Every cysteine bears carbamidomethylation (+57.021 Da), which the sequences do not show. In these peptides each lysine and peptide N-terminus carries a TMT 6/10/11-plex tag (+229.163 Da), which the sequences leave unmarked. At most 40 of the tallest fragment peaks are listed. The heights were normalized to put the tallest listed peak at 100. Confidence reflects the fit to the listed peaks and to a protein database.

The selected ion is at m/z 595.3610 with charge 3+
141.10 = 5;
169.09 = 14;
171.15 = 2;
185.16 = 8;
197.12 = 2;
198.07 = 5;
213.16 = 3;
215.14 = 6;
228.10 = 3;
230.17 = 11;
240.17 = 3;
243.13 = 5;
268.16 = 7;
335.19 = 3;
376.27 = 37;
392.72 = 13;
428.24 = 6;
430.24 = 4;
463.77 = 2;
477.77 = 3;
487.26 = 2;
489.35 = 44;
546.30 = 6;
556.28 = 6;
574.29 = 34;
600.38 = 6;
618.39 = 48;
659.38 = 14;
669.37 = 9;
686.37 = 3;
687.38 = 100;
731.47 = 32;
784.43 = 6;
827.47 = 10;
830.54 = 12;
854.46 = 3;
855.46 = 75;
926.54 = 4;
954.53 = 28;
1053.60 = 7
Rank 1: AEGSLPAVVIEIK, probability 0.99
Formula: C76[13C]8H144N16[15N]2O23 | Error: -13.9 ppm | Explained intensity: 92% | Backbone bonds with an ion: 11 of 12 | Species: Mus musculus | Neutral mass: 1783.061 Da
Fragment matches:
141.10,int(PA-CO)
169.09,int(PA)
185.16,int(VI-CO)
213.16,int(VI)
215.14,int(IE-CO)
230.17,tag ion
243.13,int(IE)
268.16,int(PAV)
376.27,y_1
430.24,b_2
487.26,b_3
489.35,y_2
546.30,a_4
556.28,b_4-H2O
574.29,b_4
600.38,y_3-H2O
618.39,y_3
659.38,a_5
669.37,b_5-H2O
687.38,b_5
731.47,y_4
784.43,b_6
827.47,a_7
830.54,y_5
855.46,b_7
926.54,a_8
954.53,b_8
1053.60,b_9

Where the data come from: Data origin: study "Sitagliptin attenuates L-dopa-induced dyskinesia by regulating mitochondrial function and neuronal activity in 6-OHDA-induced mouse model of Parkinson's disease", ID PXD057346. Species: Mus musculus. Sample details: run type: fraction series; material: striatum; mixed conditions: vehicle + L-dopa and sitagliptin + L-dopa; fraction: fraction 03. Digest: trypsin. Instrument = Orbitrap Exploris 240; fragmentation = HCD.